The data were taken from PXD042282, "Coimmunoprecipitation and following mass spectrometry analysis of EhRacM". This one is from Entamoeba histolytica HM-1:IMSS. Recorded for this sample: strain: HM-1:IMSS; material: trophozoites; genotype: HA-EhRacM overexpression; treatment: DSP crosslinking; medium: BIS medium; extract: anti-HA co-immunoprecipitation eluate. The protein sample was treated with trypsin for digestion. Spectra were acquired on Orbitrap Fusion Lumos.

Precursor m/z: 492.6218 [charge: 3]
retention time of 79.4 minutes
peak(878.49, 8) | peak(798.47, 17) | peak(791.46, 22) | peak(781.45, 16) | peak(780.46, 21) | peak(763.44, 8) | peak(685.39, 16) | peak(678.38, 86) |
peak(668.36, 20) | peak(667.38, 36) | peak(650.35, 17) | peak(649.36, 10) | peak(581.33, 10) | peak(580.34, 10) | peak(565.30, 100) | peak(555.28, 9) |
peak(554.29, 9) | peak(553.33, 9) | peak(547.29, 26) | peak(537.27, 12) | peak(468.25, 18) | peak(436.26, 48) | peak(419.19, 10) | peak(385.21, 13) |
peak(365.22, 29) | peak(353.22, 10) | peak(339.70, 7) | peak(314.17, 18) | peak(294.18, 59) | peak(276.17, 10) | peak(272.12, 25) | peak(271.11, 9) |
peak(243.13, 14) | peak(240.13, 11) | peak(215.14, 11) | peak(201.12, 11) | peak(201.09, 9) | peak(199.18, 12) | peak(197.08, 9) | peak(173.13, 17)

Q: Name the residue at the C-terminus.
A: The residue is lysine (K).

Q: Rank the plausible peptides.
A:
1. QKLDLSLIEAAFK, 99%

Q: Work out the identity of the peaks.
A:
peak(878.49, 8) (y8) | peak(798.47, 17) (b7) | peak(791.46, 22) (y7) | peak(781.45, 16) (b7-NH3) | peak(780.46, 21) (b7-H2O) | peak(763.44, 8) (?) | peak(685.39, 16) (b6) | peak(678.38, 86) (y6) |
peak(668.36, 20) (b6-NH3) | peak(667.38, 36) (b6-H2O) | peak(650.35, 17) (?) | peak(649.36, 10) (?) | peak(581.33, 10) (b5-NH3) | peak(580.34, 10) (b5-H2O) | peak(565.30, 100) (y5) | peak(555.28, 9) (?) |
peak(554.29, 9) (?) | peak(553.33, 9) (?) | peak(547.29, 26) (y5-H2O) | peak(537.27, 12) (?) | peak(468.25, 18) (b4-NH3) | peak(436.26, 48) (y4) | peak(419.19, 10) (EAAF internal) | peak(385.21, 13) (IEAA internal) |
peak(365.22, 29) (y3) | peak(353.22, 10) (b3-NH3) | peak(339.70, 7) (y6++) | peak(314.17, 18) (IEA internal) | peak(294.18, 59) (y2) | peak(276.17, 10) (y2-H2O) | peak(272.12, 25) (EAA internal) | peak(271.11, 9) (?) |
peak(243.13, 14) (IE internal) | peak(240.13, 11) (b2-NH3) | peak(215.14, 11) (IE-CO internal) | peak(201.12, 11) (LS internal) | peak(201.09, 9) (EA internal) | peak(199.18, 12) (?) | peak(197.08, 9) (?) | peak(173.13, 17) (LS-CO internal)

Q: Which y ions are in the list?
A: y2, y3, y4, y5, y6, y7 and y8.